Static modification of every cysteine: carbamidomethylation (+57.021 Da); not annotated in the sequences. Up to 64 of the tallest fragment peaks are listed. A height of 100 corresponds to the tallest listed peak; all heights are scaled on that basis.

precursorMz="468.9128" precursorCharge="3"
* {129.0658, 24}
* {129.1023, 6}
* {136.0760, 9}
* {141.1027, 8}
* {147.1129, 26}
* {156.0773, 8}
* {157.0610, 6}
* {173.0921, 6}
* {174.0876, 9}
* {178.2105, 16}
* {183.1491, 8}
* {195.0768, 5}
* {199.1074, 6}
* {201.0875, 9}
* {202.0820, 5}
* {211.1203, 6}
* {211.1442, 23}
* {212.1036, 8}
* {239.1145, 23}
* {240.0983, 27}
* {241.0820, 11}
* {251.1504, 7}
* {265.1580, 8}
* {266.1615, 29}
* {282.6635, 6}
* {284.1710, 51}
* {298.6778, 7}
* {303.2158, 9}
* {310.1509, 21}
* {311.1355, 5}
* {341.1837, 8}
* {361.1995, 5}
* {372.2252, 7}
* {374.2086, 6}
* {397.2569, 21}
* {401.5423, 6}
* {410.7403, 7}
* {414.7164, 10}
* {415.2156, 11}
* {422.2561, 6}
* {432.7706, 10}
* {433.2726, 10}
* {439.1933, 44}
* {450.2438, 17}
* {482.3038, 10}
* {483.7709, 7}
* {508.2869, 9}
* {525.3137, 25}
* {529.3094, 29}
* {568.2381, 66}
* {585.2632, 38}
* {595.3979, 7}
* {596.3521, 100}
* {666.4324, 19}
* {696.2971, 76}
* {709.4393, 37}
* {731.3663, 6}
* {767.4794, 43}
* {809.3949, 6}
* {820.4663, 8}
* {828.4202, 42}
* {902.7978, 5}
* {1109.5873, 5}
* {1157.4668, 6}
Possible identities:
#1 QQAE[Dehydrated]EQLAQIHK 0.75
#2 QQAEE[Dehydrated]QLAQIHK 0.15
Taxon: Trichoplusia ni
Annotation (first sequence):
- 147.1129: y1 +K
- 284.1710: y2 +H
- 397.2569: y3 +I
- 525.3137: y4 +Q
- 596.3521: y5 +A
- 298.6778: y5^2
- 709.4393: y6 +L
- 483.7709: y8^2 +EQ
- 439.1933: b4
- 568.2381: b5 +E
- 696.2971: b6 +Q
- 129.1023: y1-18
- 266.1615: y2-18
- 508.2869: y4-17
- 820.4663: y7-17
- 410.7403: y7-17^2
- 239.1145: b2-18
- 240.0983: b2-17
- 310.1509: b3-18
- 311.1355: b3-17
- 241.0820: internal-E[Dehydrated]E
- 251.1504: internal-IH
- 450.2438: internal-AQIH

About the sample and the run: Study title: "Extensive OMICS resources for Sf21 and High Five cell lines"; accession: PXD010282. Organisms in this study: Spodoptera frugiperda and Trichoplusia ni. Experimental condition: strain: High Five; material: cells; extract: tryptic peptides, high pH reversed-phase prefractionated; method: MaxQuant Andromeda peak list, HCD FTMS. Proteolysis was carried out with trypsin. Note that fragments of known charge are reported as if singly charged.